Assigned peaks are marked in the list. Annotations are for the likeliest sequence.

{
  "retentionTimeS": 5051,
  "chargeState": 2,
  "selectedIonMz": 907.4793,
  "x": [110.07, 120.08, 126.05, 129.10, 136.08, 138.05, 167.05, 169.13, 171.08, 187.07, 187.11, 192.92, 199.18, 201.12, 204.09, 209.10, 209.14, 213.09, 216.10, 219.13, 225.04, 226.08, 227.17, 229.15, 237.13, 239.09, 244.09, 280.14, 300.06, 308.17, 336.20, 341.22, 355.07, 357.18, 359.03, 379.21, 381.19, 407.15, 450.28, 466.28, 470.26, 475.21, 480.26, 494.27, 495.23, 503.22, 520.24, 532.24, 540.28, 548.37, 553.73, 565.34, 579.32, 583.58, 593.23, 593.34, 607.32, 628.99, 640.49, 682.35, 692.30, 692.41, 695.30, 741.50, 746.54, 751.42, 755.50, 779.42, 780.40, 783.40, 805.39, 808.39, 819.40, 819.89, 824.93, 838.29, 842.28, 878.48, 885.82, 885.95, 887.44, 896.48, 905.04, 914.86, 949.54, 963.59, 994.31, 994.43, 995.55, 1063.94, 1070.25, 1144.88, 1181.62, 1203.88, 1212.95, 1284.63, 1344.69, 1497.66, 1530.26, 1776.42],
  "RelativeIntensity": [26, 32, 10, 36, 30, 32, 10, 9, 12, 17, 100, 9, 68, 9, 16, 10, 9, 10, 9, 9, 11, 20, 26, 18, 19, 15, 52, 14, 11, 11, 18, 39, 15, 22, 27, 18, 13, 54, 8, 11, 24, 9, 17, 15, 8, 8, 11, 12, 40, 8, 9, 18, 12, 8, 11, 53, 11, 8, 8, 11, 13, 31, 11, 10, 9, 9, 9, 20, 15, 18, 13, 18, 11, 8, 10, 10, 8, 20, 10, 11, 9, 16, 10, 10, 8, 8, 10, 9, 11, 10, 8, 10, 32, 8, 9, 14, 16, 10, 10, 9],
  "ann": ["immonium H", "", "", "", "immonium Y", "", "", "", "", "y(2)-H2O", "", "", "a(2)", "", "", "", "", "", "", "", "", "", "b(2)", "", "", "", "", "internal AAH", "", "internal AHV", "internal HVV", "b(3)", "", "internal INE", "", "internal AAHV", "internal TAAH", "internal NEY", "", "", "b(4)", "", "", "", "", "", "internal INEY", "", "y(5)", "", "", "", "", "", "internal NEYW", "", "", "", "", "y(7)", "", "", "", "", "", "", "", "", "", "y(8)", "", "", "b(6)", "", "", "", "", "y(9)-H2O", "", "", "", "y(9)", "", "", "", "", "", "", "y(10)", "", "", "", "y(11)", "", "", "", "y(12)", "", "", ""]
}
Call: LINEYWVLTAAHVVEG - 99%
Formula: C85H128N20O24; Calculated mass: 1812.9410 Da; Cleavages seen: 9 of 15; Protein: Complement C1s subcomponent (C1S, P09871); Species: Homo sapiens; Observed mass: 1812.944 Da

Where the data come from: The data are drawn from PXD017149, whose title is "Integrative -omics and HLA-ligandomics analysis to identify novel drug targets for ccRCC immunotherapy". Source organism: Homo sapiens. Conditions of this sample: material: tumor tissue; clinical group: clear cell renal cell carcinoma; extract: HLA class II peptides (Tü39 and L243 immunoprecipitation). The spectra come from peptides that were not subjected to protease digestion. Acquisition: HCD on LTQ Orbitrap.